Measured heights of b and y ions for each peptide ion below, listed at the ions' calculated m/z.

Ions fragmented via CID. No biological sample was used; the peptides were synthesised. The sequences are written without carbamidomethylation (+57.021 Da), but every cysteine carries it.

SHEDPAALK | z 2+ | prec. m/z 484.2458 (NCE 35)
147.113	39	y(1)+
225.098	615	b(2)+
235.088	3	b(4)++
250.166	4	y(5)++
260.197	72	y(2)+
283.614	4	b(5)++
319.132	8	b(6)++
331.234	31	y(3)+
354.141	165	b(3)+
372.200	12	y(7)++
402.271	18	y(4)+
411.193	32	b(8)++
440.730	360	y(8)++
469.168	765	b(4)+
499.324	999	y(5)+
566.221	4	b(5)+
614.351	210	y(6)+
637.258	35	b(6)+
708.295	146	b(7)+
743.393	954	y(7)+
821.379	197	b(8)+
880.452	2	y(8)+

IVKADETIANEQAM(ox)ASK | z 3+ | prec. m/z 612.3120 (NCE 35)
213.160	81	b(2)+
234.145	194	y(2)+
262.131	22	y(5)++
264.163	6	b(5)++
305.182	425	y(3)+
326.160	39	y(6)++
328.684	16	b(6)++
341.255	80	b(3)+
379.208	48	b(7)++
390.681	84	y(7)++
412.292	107	b(4)+
435.750	514	b(8)++
447.703	511	y(8)++
452.217	400	y(4)+
471.269	607	b(9)++
483.221	502	y(9)++
523.254	774	y(5)+
527.319	119	b(5)+
528.290	445	b(10)++
539.763	207	y(10)++
590.287	127	y(11)++
592.812	666	b(11)++
651.313	727	y(6)+
654.809	68	y(12)++
656.361	384	b(6)+
656.841	384	b(12)++
692.359	288	b(13)++
747.841	39	y(14)++
757.409	682	b(7)+
765.877	468	b(14)++
780.356	582	y(7)+
801.396	358	b(15)++
811.888	152	y(15)++
844.912	999	b(16)++
861.422	58	y(16)++
870.493	612	b(8)+
894.399	729	y(8)+
941.530	395	b(9)+
965.436	411	y(9)+
1055.573	63	b(10)+
1078.520	44	y(10)+
1184.616	44	b(11)+
1312.674	2	b(12)+

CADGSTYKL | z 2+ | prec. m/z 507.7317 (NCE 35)
232.075	238	b(2)+
260.197	174	y(2)+
306.174	5	y(5)++
347.102	262	b(3)+
392.198	40	y(7)++
404.123	53	b(4)+
423.260	147	y(3)+
427.716	45	y(8)++
442.184	315	b(8)++
491.155	211	b(5)+
524.308	118	y(4)+
592.203	36	b(6)+
611.340	81	y(5)+
668.361	394	y(6)+
755.266	481	b(7)+
783.388	999	y(7)+
854.425	63	y(8)+
883.361	171	b(8)+

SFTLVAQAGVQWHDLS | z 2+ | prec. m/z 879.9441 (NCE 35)
334.161	15	y(3)+
336.155	31	b(3)+
449.239	78	b(4)+
471.220	139	y(4)+
471.227	139	y(8)++
506.746	65	y(9)++
548.308	148	b(5)+
570.775	55	y(10)++
606.294	43	y(11)++
619.345	113	b(6)+
655.828	75	y(12)++
657.299	188	y(5)+
712.370	160	y(13)++
713.367	275	b(13)++
747.404	199	b(7)+
762.894	354	y(14)++
770.881	567	b(14)++
785.358	456	y(6)+
818.441	700	b(8)+
827.423	999	b(15)++
836.428	274	y(15)++
884.426	8	y(7)+
941.448	515	y(8)+
974.531	254	b(10)+
1012.485	240	y(9)+
1102.589	224	b(11)+
1140.543	225	y(10)+
1211.580	375	y(11)+
1288.668	118	b(12)+
1310.649	377	y(12)+
1423.733	28	y(13)+
1425.727	39	b(13)+
1524.781	4	y(14)+
1540.754	26	b(14)+

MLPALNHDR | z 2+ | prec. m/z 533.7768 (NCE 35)
175.119	16	y(1)+
245.132	27	b(2)+
271.128	1	y(4)++
290.146	6	y(2)+
327.670	2	y(5)++
342.185	4	b(3)+
363.188	5	y(6)++
389.207	1	b(7)++
411.714	999	y(7)++
413.222	20	b(4)+
427.205	9	y(3)+
468.257	22	y(8)++
526.306	13	b(5)+
541.248	21	y(4)+
640.349	4	b(6)+
654.332	24	y(5)+
725.369	13	y(6)+
777.408	9	b(7)+
822.422	180	y(7)+
892.435	17	b(8)+
935.506	3	y(8)+

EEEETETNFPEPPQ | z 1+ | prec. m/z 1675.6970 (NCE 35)
470.225	1	y(4)+
517.178	5	b(4)+
567.277	378	y(5)+
618.225	3	b(5)+
714.346	325	y(6)+
747.268	31	b(6)+
828.389	113	y(7)+
848.316	25	b(7)+
929.436	146	y(8)+
962.359	133	b(8)+
1058.479	38	y(9)+
1109.427	969	b(9)+
1159.527	51	y(10)+
1206.480	50	b(10)+
1288.569	22	y(11)+
1335.522	999	b(11)+
1417.612	39	y(12)+
1432.575	38	b(12)+
1529.628	48	b(13)+
1546.654	1	y(13)+

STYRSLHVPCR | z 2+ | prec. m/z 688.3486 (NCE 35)
298.145	4	b(5)++
335.150	17	y(2)+
352.150	12	b(3)+
391.211	9	y(6)++
423.217	11	b(7)++
432.202	419	y(3)+
434.727	3	y(7)++
508.251	90	b(4)+
521.277	10	b(9)++
531.271	999	y(4)+
594.309	60	y(9)++
595.283	51	b(5)+
601.293	38	b(10)++
644.833	63	y(10)++
668.330	187	y(5)+
708.367	40	b(6)+
781.414	81	y(6)+
845.426	134	b(7)+
868.446	241	y(7)+
944.495	577	b(8)+
1024.547	4	y(8)+
1041.548	10	b(9)+
1187.610	4	y(9)+
1201.578	55	b(10)+

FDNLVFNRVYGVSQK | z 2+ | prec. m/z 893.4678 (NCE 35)
263.103	10	b(2)+
275.171	12	y(2)+
362.203	249	y(3)+
377.146	74	b(3)+
461.272	34	y(4)+
490.230	57	b(4)+
518.293	194	y(5)+
553.293	9	b(9)++
589.298	46	b(5)+
599.322	21	y(10)++
648.857	49	y(11)++
663.336	42	b(11)++
681.357	221	y(6)+
705.399	52	y(12)++
712.870	10	b(12)++
736.366	99	b(6)+
756.386	12	b(13)++
762.420	999	y(13)++
780.425	65	y(7)+
819.934	36	y(14)++
820.415	35	b(14)++
850.409	19	b(7)+
936.526	64	y(8)+
1006.510	166	b(8)+
1050.569	145	y(9)+
1105.579	241	b(9)+
1197.637	391	y(10)+
1268.642	362	b(10)+
1296.706	157	y(11)+
1325.664	81	b(11)+
1409.790	16	y(12)+
1424.732	521	b(12)+
1511.764	105	b(13)+
1523.833	4	y(13)+
1638.860	7	y(14)+
1639.823	81	b(14)+

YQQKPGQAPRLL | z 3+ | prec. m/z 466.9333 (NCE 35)
132.102	1	y(1)+
201.147	1	y(3)++
245.186	2	y(2)+
249.674	28	y(4)++
274.645	3	b(4)++
285.192	11	y(5)++
292.129	373	b(2)+
323.171	1	b(5)++
349.221	7	y(6)++
351.682	5	b(6)++
401.287	14	y(3)+
415.711	16	b(7)++
420.188	42	b(3)+
426.259	95	y(8)++
451.230	63	b(8)++
490.306	232	y(9)++
498.340	211	y(4)+
548.283	11	b(4)+
554.335	999	y(10)++
569.377	78	y(5)+
577.807	3	b(10)++
618.365	143	y(11)++
634.349	16	b(11)++
645.336	4	b(5)+
697.436	8	y(6)+
702.357	9	b(6)+
754.457	8	y(7)+
830.416	6	b(7)+
851.510	125	y(8)+
901.453	5	b(8)+
979.605	2	y(9)+

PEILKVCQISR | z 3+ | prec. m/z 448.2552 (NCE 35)
175.119	10	y(1)+
227.103	172	b(2)+
262.151	20	y(2)+
291.186	1	b(5)++
332.166	30	y(5)++
340.187	54	b(3)+
375.235	30	y(3)+
381.700	25	y(6)++
420.736	10	b(7)++
453.271	10	b(4)+
484.765	12	b(8)++
502.289	242	y(8)++
503.294	48	y(4)+
541.307	9	b(9)++
558.832	999	y(9)++
581.366	10	b(5)+
584.823	2	b(10)++
623.353	523	y(10)++
663.324	91	y(5)+
680.434	6	b(6)+
762.393	85	y(6)+
840.465	4	b(7)+
890.488	19	y(7)+
968.523	1	b(8)+
1003.572	5	y(8)+

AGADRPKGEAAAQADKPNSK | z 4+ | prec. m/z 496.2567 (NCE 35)
147.113	4	y(1)+
200.103	24	b(3)+
223.124	2	y(4)++
230.126	1	y(6)+++
234.145	11	y(2)+
236.119	2	b(5)++
253.805	3	y(7)+++
284.646	10	b(6)++
287.171	64	y(5)++
296.491	1	y(8)+++
315.130	42	b(4)+
318.498	2	b(10)+++
342.177	13	b(11)+++
344.685	13	y(6)++
348.693	30	b(7)++
365.856	7	b(12)+++
367.528	3	y(11)+++
377.204	22	b(8)++
380.203	40	y(7)++
408.542	13	b(13)+++
410.542	11	y(12)+++
429.549	3	y(13)+++
441.725	46	b(9)++
444.233	19	y(8)++
445.241	160	y(4)+
471.231	47	b(5)+
472.248	19	y(14)+++
477.244	76	b(10)++
479.751	36	y(9)++
504.599	15	y(15)+++
512.762	64	b(11)++
513.262	58	b(16)+++
515.270	41	y(10)++
548.281	136	b(12)++
550.788	164	y(11)++
556.632	402	y(16)+++
568.284	43	b(6)+
573.336	61	y(5)+
583.627	28	b(18)+++
594.975	227	y(17)+++
612.310	212	b(13)++
612.638	212	b(19)+++
615.310	25	y(12)++
618.654	715	y(18)+++
637.661	999	y(19)+++
643.820	192	y(13)++
647.829	30	b(14)++
688.362	84	y(6)+
696.379	52	b(7)+
705.342	218	b(15)++
707.868	6	y(14)++
753.400	7	b(8)+
756.394	10	y(15)++
759.400	83	y(7)+
769.390	10	b(16)++
817.916	1	b(17)++
834.445	1	y(16)++
874.937	2	b(18)++
882.443	12	b(9)+
887.458	13	y(8)+
891.958	3	y(17)++
953.480	12	b(10)+
958.495	10	y(9)+
1024.517	5	b(11)+
1029.532	1	y(10)+
1095.554	5	b(12)+
1223.613	1	b(13)+
1229.612	1	y(12)+